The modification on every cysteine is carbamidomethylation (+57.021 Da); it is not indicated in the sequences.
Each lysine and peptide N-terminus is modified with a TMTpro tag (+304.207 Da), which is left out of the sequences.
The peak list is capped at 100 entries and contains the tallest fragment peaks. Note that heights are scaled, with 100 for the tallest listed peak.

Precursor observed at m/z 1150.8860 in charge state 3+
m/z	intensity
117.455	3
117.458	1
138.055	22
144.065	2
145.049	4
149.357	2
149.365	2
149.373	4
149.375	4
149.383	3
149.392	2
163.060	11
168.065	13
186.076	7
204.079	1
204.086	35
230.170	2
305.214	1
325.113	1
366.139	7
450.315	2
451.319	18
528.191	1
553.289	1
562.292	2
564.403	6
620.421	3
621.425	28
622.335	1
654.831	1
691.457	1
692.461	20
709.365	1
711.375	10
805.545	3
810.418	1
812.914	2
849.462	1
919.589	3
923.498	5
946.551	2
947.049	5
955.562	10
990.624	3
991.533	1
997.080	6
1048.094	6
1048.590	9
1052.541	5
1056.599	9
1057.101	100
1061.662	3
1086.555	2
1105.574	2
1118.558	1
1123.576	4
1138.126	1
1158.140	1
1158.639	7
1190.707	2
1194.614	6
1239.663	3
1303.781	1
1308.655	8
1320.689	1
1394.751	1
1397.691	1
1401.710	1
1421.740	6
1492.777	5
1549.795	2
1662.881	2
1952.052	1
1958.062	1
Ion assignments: 138.055: oxonium HexNAc fragment, 144.065: oxonium HexNAc fragment, 168.065: oxonium HexNAc-2H2O, 186.076: oxonium HexNAc-H2O, 204.086: oxonium HexNAc, 305.214: cleaved tag, 366.139: oxonium HexHexNAc, 451.319: y1, 528.191: oxonium Hex2HexNAc, 564.403: y2, 621.425: y3, 692.461: y4, 805.545: y5, 849.462: b5, 919.589: y6, 955.562: Y0++, 990.624: y7, 991.533: b7, 1057.101: Y1++, 1061.662: y8, 1105.574: b8, 1158.639: Y2++, 1190.707: y9, 1239.663: Y3++, 1303.781: y10, 1320.689: Y4++, 1401.710: Y5++
Best match: N[Glycan:HexNAc2Hex7]STIEAANLAGLK (very likely, 90%)
Mods: an N-glycan of composition HexNAc2Hex7 on N1 | Chemical formula: C129[13C]14H242N20[15N]4O71 | Calculated monoisotopic mass: 3449.6415 Da | Precursor mass error: -1.5 ppm | Cleavages seen: 10 of 12 | Source protein: Heat shock 70 kDa protein 13 (HSPA13, P48723) | Precursor neutral mass: 3449.636 Da

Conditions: Organism(s): Homo sapiens. Sample details: strain: GSC456; material: glioblastoma stem cells; health: glioblastoma; fraction: 04. The proteins had been digested by trypsin. Fragment spectra were generated by HCD and measured on Orbitrap Fusion Lumos.